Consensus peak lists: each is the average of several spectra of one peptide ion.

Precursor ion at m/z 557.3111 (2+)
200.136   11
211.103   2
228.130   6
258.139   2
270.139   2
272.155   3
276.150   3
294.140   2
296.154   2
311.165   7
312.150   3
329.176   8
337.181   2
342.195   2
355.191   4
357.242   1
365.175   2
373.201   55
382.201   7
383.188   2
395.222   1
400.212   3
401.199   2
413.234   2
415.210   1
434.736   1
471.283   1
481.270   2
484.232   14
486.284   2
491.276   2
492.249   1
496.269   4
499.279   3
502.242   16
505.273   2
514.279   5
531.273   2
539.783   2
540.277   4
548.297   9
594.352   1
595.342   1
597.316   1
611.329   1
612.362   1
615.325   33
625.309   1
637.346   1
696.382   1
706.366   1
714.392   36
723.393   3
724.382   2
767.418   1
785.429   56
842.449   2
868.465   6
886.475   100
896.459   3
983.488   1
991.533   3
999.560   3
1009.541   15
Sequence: NLTAVLEPEK
How sure: high
Backbone bonds with an ion: 8 of 9
Protein match: Translationally-controlled tumor protein homolog (TCTP, Q8H6A5)
Residues: 96-105
Residues the ladder does not order: E9-K10
Assigned peaks:
200.136   11 (a_2)
211.103   2 (b_2-NH3)
228.130   6 (b_2)
258.139   2 (y_2-H2O)
270.139   2 (n/a)
272.155   3 (TAV internal)
276.150   3 (y_2)
294.140   2 (n/a)
296.154   2 (n/a)
311.165   7 (b_3-H2O)
312.150   3 (b_3-NH3)
329.176   8 (b_3)
337.181   2 (n/a)
342.195   2 (VLE internal)
355.191   4 (y_3-H2O)
357.242   1 (n/a)
365.175   2 (n/a)
373.201   55 (y_3)
382.201   7 (b_4-H2O)
383.188   2 (b_4-NH3)
395.222   1 (n/a)
400.212   3 (b_4)
401.199   2 (n/a)
413.234   2 (AVLE internal)
415.210   1 (n/a)
434.736   1 (y_8-H2O++)
471.283   1 (a_5)
481.270   2 (b_5-H2O)
484.232   14 (y_4-H2O)
486.284   2 (n/a)
491.276   2 (y_9-H2O++)
492.249   1 (n/a)
496.269   4 (n/a)
499.279   3 (b_5)
502.242   16 (y_4)
505.273   2 (n/a)
514.279   5 (n/a)
531.273   2 (n/a)
539.783   2 (n/a)
540.277   4 (n/a)
548.297   9 (prec-H2O++)
594.352   1 (b_6-H2O)
595.342   1 (n/a)
597.316   1 (y_5-H2O)
611.329   1 (n/a)
612.362   1 (b_6)
615.325   33 (y_5)
625.309   1 (n/a)
637.346   1 (n/a)
696.382   1 (y_6-H2O)
706.366   1 (n/a)
714.392   36 (y_6)
723.393   3 (b_7-H2O)
724.382   2 (b_7-NH3)
767.418   1 (y_7-H2O)
785.429   56 (y_7)
842.449   2 (n/a)
868.465   6 (y_8-H2O)
886.475   100 (y_8)
896.459   3 (n/a)
983.488   1 (n/a)
991.533   3 (n/a)
999.560   3 (y_9)
1009.541   15 (n/a)

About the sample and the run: The sample was sourced from Zea mays. Tandem mass spectra were obtained by CID.